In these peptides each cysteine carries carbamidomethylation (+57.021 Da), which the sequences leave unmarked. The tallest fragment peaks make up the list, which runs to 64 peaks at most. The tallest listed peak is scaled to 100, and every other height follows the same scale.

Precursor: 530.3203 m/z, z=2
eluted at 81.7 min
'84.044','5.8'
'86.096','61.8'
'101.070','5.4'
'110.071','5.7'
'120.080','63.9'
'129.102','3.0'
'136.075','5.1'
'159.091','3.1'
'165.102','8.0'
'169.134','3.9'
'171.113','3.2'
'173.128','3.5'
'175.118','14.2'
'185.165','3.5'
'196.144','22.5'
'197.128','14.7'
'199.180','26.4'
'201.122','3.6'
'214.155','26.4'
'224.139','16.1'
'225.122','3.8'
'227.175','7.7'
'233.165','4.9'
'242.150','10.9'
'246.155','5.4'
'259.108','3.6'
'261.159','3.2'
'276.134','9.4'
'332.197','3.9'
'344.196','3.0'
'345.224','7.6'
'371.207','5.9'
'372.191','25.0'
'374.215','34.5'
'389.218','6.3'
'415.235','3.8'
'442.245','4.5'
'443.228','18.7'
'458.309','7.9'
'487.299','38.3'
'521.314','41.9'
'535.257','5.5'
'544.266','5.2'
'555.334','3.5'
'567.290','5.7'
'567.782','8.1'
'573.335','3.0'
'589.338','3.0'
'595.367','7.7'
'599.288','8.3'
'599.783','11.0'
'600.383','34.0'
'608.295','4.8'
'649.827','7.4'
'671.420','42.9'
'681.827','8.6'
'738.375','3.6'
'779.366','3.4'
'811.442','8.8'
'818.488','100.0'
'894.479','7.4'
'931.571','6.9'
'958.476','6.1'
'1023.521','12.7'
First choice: QLFALLGAAR [firm, 99%]
PTMs: none
Formula: C49H82N14O12
Theoretical neutral mass: 1058.6237 Da
Matched intensity: 73%
Backbone bonds with an ion: 8 of 9
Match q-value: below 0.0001
From protein: CRAL/TRIO domain-containing protein (TGME49_297180, S8FEB8)
Observed mass: 1058.626 Da
Residues the ladder does not order: G7-A8
Fragment annotation:
immonium Q-17: 84.044
immonium L/I: 86.096
a1: 101.070
immonium F: 120.080
LG internal: 171.113
y1: 175.118
LL-28 internal: 199.180
a2: 214.155
b2-18: 224.139
b2-17: 225.122
LL internal: 227.175
LF-28 internal: 233.165
b2: 242.150
y2: 246.155
LF internal: 261.159
LFA internal: 332.197
b3-18: 371.207
b3-17: 372.191
y4: 374.215
b3: 389.218
b4-18: 442.245
b4-17: 443.228
y5: 487.299
prec-18^2: 521.314
b5-18: 555.334
b5: 573.335
y6: 600.383
y7: 671.420
y8: 818.488
y9: 931.571

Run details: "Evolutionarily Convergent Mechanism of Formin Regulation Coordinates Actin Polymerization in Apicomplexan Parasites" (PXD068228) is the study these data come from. The sample material stems from Toxoplasma gondii ME49. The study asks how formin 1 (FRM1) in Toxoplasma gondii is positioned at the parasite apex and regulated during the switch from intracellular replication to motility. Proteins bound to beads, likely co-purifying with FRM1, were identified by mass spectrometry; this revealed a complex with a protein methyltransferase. The sample: strain: ME49; extract: in-gel tryptic digest. Proteins were cut into peptides with trypsin. MS instrument: Orbitrap Eclipse.